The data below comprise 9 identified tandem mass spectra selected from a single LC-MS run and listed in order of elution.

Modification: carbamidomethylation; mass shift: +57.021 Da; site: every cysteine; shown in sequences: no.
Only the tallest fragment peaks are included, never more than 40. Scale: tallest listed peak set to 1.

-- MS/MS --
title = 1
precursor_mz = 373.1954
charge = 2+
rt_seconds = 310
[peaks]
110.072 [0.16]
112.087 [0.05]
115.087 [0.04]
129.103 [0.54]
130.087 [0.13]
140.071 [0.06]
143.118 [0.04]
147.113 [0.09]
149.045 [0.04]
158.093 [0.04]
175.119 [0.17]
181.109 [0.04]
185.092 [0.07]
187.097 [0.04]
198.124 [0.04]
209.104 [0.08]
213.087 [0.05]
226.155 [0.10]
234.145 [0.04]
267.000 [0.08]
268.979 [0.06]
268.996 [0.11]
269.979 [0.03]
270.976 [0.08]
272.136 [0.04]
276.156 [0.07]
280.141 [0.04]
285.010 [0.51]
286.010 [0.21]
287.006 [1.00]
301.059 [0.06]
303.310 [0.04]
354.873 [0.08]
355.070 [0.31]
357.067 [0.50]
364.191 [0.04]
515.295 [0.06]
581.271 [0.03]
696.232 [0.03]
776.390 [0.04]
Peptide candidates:
1. KPGNDSK [highly likely]
Monoisotopic mass: 744.3766 Da
Observed mass: 744.376 Da
Peak labels:
ion	m/z
y1	147.11
y2	234.15
b2	226.16
y1-H2O	129.10
y1-NH3	130.09
b6-H2O	581.27
prec-H2O^2	364.19

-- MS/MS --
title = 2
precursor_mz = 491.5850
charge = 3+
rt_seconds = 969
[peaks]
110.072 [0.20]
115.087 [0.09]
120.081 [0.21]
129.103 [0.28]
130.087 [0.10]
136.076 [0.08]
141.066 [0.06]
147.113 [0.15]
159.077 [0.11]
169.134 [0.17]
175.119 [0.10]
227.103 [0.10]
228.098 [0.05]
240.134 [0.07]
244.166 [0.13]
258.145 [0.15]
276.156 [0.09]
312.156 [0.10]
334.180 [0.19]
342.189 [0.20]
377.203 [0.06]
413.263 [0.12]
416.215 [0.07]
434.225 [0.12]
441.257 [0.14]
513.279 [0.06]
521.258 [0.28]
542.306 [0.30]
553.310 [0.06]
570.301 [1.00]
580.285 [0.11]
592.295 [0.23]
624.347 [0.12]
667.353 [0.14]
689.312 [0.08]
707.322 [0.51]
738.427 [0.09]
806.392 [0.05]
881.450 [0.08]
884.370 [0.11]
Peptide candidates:
1. GGARVEPVDASGTEK [almost certain]
Monoisotopic mass: 1471.7267 Da
Observed mass: 1471.733 Da
Peak labels:
ion	m/z
y1	147.11
y2	276.16
y3	377.20
y4	434.23
y5	521.26
y6	592.30
y7	707.32
y8	806.39
b4	342.19
b5	441.26
b6	570.30
b7	667.35
b7^2	334.18
b9	881.45
y1-H2O	129.10
y1-NH3	130.09
y2-H2O	258.15
y4-H2O	416.22
y7-H2O	689.31
a5	413.26
a6	542.31
int. AS-H2O	141.07
int. AS	159.08
int. EP	227.10
int. PVD	312.16

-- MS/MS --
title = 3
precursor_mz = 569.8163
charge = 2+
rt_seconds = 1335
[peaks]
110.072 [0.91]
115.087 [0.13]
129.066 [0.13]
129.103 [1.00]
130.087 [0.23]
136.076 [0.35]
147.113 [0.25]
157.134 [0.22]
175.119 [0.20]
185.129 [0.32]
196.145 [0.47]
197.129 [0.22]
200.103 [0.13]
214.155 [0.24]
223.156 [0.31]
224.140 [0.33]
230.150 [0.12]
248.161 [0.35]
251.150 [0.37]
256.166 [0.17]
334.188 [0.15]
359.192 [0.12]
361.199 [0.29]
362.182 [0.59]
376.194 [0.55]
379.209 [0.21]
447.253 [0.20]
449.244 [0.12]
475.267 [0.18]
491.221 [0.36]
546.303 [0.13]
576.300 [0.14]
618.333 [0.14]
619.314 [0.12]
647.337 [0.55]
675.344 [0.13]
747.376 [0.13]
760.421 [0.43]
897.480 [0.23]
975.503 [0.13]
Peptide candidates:
1. QLHLAEAQTK [almost certain]
Monoisotopic mass: 1137.6142 Da
Observed mass: 1137.618 Da
Peak labels:
ion	m/z
y1	147.11
y2	248.16
y4	447.25
y5	576.30
y6	647.34
y7	760.42
y8	897.48
y8^2	449.24
b3	379.21
y1-H2O	129.10
y1-NH3	130.09
y2-H2O	230.15
y3-NH3	359.19
b2-H2O	224.14
b3-H2O	361.20
b3-NH3	362.18
b4-NH3	475.27
b5-NH3	546.30
b6-NH3	675.34
a2	214.16
int. LA-CO	157.13
int. LA	185.13
int. AQ	200.10
int. LH-CO	223.16
int. LH	251.15
immonium H	110.07

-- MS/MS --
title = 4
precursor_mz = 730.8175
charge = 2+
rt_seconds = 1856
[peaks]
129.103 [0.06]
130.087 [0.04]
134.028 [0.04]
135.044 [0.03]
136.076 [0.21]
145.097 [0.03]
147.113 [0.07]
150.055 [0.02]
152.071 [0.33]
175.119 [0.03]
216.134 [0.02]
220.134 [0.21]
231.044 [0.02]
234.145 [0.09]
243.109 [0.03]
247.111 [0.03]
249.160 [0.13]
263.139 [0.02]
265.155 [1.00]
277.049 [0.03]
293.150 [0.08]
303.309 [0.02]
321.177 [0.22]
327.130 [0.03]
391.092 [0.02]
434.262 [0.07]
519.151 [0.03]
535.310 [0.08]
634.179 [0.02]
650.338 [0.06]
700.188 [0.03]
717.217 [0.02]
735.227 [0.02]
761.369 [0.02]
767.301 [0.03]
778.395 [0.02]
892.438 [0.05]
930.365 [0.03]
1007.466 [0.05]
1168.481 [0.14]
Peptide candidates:
1. TASASLYDTDCTR [highly likely]
Monoisotopic mass: 1459.6249 Da
Observed mass: 1459.620 Da
Peak labels:
ion	m/z
y1	175.12
y6	767.30
y7	930.37
a2	145.10
immonium Y	136.08

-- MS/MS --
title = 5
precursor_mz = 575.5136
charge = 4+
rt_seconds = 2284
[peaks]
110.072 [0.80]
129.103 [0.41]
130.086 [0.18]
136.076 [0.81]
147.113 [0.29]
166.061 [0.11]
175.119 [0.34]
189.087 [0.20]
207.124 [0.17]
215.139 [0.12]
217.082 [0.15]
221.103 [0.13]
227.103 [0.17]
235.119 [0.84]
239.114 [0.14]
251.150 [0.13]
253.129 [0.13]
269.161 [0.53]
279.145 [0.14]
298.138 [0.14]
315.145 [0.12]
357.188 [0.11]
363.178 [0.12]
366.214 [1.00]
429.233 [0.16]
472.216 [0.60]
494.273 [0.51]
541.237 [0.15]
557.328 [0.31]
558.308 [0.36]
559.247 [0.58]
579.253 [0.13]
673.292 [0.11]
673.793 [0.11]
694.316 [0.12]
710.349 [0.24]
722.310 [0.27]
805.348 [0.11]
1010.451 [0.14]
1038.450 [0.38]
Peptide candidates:
1. RAEDSYTSQHTSPESEGAPHL [highly likely]
Monoisotopic mass: 2298.0149 Da
Observed mass: 2298.025 Da
Peak labels:
ion	m/z
y2	269.16
y3	366.21
y5	494.27
y7	710.35
b3	357.19
b4	472.22
b5	559.25
b6	722.31
b9	1038.45
y2-H2O	251.15
b5-H2O	541.24
b7-H2O	805.35
b10-H2O^2	579.25
b12-H2O^2	673.29
a6	694.32
a9	1010.45
int. TS	189.09
int. PH-CO	207.12
int. ES	217.08
int. HT-H2O	221.10
int. PE	227.10
int. PH	235.12
int. HT	239.11
int. GAPH	363.18
immonium H	110.07
immonium Y	136.08
b12-H2O^2 13C	673.79

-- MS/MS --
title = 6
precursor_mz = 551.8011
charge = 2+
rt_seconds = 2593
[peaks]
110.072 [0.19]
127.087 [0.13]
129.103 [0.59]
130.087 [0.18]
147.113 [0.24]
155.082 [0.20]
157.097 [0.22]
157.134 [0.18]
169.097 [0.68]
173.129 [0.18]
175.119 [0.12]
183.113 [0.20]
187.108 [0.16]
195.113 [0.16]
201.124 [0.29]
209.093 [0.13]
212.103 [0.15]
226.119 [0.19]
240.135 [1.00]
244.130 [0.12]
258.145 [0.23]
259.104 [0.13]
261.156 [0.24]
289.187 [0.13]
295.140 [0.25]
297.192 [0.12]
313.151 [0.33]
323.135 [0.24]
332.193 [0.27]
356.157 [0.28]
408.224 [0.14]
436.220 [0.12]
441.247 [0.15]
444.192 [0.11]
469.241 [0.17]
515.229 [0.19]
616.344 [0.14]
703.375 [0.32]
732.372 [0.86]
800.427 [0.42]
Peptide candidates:
1. VSAIPTNMAAK [almost certain]
Monoisotopic mass: 1101.5852 Da
Observed mass: 1101.588 Da
Peak labels:
ion	m/z
y1	147.11
y3	289.19
y7	732.37
b2	187.11
b3	258.15
y1-H2O	129.10
y1-NH3	130.09
y2-NH3	201.12
b2-H2O	169.10
b3-H2O	240.14
int. PTN-H2O	295.14
int. PTN	313.15
int. PTNM	444.19
int. PTNMA	515.23

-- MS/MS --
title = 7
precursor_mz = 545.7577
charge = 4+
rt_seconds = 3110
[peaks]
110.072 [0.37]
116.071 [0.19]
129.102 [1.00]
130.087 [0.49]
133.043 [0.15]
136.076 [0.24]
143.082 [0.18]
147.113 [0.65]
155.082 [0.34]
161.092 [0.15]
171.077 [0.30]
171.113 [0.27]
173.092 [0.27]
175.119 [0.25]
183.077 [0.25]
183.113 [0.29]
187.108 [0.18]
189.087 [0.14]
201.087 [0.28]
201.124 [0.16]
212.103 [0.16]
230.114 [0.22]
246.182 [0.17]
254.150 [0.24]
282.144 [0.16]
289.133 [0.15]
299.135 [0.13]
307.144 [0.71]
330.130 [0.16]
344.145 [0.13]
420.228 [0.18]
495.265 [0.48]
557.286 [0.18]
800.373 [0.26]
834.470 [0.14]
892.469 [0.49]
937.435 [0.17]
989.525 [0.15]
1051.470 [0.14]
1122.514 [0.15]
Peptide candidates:
1. EAVSTQVDDLANHNEHLCK [almost certain]
Monoisotopic mass: 2178.9964 Da
Observed mass: 2179.002 Da
Peak labels:
ion	m/z
y1	147.11
y2	307.14
y3	420.23
y4	557.29
y6	800.37
y7	937.44
y8	1051.47
y9	1122.51
b2	201.09
y1-H2O	129.10
y1-NH3	130.09
y2-H2O	289.13
b2-H2O	183.08
b3-H2O	282.14
a2	173.09
int. VDD	330.13
int. DDL	344.15
immonium H	110.07
immonium C(cam)	133.04

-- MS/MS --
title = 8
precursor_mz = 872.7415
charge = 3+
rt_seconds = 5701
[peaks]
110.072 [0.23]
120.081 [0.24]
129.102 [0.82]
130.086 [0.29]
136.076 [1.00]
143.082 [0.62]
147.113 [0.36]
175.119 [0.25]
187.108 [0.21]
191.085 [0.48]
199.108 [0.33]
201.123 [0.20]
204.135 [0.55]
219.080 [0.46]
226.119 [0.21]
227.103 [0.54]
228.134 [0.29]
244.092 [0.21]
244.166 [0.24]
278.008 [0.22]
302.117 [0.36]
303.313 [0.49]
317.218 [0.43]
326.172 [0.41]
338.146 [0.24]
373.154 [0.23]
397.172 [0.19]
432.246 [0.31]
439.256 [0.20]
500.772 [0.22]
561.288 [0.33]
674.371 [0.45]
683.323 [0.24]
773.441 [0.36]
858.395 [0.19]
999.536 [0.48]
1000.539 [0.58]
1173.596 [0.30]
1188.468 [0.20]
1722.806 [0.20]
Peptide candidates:
1. SMTAGESLYSSQNSSSPEVIEDIGK [highly likely]
Monoisotopic mass: 2615.1909 Da
Observed mass: 2615.203 Da
Peak labels:
ion	m/z
y1	147.11
y2	204.14
y3	317.22
y4	432.25
y5	561.29
y6	674.37
y7	773.44
y9	999.54
y11	1173.60
b2	219.08
y1-H2O	129.10
y1-NH3	130.09
y2-NH3	187.11
b3-H2O	302.12
b4-H2O	373.15
a2	191.09
int. PE-CO	199.11
int. SL	201.12
int. PE	227.10
int. PEV	326.17
int. PEVI	439.26
int. PEVIED	683.32
immonium Y	136.08
y9 13C	1000.54

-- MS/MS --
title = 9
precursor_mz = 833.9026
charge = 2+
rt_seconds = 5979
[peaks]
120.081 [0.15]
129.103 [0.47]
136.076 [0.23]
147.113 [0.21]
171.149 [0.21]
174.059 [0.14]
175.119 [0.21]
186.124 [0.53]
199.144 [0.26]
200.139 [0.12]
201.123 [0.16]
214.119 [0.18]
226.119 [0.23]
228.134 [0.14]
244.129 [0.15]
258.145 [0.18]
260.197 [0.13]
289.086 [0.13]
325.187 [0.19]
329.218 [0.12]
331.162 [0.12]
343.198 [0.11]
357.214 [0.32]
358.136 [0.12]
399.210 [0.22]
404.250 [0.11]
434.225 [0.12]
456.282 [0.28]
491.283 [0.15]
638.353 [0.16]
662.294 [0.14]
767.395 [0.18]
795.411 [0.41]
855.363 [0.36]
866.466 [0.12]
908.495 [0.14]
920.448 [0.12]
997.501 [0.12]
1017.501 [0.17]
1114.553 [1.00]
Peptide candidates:
1. [Acetyl]-MDINQDLPAIDSHR [highly likely]
Monoisotopic mass: 1665.7781 Da
Observed mass: 1665.791 Da
Peak labels:
ion	m/z
y1	175.12
y3	399.21
y7	795.41
y8	908.50
b1	174.06
b2	289.09
b7-NH3	855.36

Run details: Biological source: Mus musculus. Proteomic comparison of isolated lung alveolar type 2 cells from postnatal day 21 mice. Mice carry the surfactant protein C I73T knock-in mutation, with or without AT2-specific Emc3 deletion, and are compared with controls. The aim is to see how Emc3 loss changes the proteome altered by the mutation. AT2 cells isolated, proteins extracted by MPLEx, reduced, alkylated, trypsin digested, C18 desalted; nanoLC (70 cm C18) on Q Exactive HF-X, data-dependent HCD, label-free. Conditions of this sample: strain: C57BL/6J; material: isolated lung alveolar type 2 cells; genotype: Sftpc I73T knock-in (I73T/CreERT). Enzyme: trypsin. For these spectra the fragmentation method was HCD.